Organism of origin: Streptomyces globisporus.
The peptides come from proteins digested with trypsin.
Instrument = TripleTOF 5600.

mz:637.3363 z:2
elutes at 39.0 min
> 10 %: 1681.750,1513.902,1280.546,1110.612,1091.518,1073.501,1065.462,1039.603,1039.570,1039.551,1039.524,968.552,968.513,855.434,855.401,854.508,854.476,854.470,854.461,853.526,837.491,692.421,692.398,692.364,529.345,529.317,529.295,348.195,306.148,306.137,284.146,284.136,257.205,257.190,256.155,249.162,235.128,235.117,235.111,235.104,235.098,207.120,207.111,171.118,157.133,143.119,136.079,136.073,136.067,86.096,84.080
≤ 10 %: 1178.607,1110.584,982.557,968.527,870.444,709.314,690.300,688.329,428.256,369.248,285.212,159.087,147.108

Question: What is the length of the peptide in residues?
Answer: 10 residues long.

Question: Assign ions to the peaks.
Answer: {"y4": 529.317, "y6": 855.434, "a2": 207.111, "immonium Y": 136.073, "b2": 235.111, "b3": 306.148, "immonium L/I": 86.096, "y8": 1039.570, "y5": 692.364, "immonium K-NH3": 84.080, "y9": 1110.612, "internal ALY": 348.195, "y7": 968.527}

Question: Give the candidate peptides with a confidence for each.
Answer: YAALYYPWVK
Confidence in the match: 0.99

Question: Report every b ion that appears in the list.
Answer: b2 and b3.

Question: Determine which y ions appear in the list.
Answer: y4, y5, y6, y7, y8 and y9.

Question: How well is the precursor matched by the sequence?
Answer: The deviation from the calculated m/z of 637.3344 is +2.9 ppm.